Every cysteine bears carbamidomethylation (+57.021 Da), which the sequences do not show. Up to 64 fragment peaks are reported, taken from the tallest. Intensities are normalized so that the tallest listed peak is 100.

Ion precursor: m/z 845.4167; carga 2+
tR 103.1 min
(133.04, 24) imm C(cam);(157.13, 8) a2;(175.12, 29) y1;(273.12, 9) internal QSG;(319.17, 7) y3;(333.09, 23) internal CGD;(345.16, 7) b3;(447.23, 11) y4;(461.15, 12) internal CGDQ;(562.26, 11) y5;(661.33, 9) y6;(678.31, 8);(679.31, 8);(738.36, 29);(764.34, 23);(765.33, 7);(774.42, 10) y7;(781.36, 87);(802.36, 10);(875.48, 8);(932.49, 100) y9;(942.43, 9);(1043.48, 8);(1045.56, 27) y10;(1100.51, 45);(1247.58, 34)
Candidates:
1) AICGDQIGTLVDQSGR (almost certain)
PTMs: only the fixed ones | Molecular formula: C68H116N22O26S | Precursor error: +2.2 ppm | Bond coverage: 9 of 15 | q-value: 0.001

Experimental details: The proteins had been digested by trypsin. Source instrument: Q Exactive.